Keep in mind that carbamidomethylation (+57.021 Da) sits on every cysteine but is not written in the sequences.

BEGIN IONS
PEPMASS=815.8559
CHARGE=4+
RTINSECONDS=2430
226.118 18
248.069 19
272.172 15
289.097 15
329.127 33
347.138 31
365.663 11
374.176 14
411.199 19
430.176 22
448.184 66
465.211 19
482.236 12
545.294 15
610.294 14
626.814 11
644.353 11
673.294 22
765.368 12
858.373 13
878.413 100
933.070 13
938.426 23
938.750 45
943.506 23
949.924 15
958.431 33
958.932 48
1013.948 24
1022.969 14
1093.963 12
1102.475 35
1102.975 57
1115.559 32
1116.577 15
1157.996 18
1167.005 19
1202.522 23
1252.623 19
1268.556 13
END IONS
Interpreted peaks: y14^2 (878.413), b4 (448.184), y17^2 M+1 (1102.975), y15^2 M+1 (958.932), y17^2 (1102.475), b3-18 (329.127), y15^2 (958.431), y9 (1115.559), b3 (347.138), y16-17^2 (1013.948), y7 (943.506), b6 (673.294), b4-18 (430.176), y10 (1252.623), b2 (248.069), int PQGQ (411.199), int PQ (226.118), y18-17^2 (1157.996), y2 (272.172), int QC (289.097), y15-17^2 (949.924), int PQGQAQ (610.294), b8 (858.373), y12^2 (765.368), int PQGQA (482.236), y17-17^2 (1093.963), y5 (644.353), y10^2 (626.814)
Putative peptide: CSVTPQGQAQCQCPENYHGDGK[GG]VCLPR - 99%
Monoisotopic mass: 3259.4016 Da
Precursor mass error: -2.2 ppm
Intensity explained: 77%
Backbone bonds with an ion: 14 of 26
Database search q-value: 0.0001
Source protein: Stabilin-1 (Stab1, Q8R4Y4)
Protein positions: 248-274
Organism: Mus musculus
Order not fixed by the main ion series: C1-S2, P5-Q6, G7-Q8, A9-Q10, C11-Q12, P14-E15, N16-Y17, G19-D20, G21-K22, V23-L25, P26-R27

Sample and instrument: The biological source of the sample is Mus musculus. Sample conditions: material: macrophages; treatment: interleukin-4; extract: K-ε-GG ubiquitin remnant peptide enrichment. The sample was digested using trypsin. Which instrument and fragmentation? Q Exactive and HCD.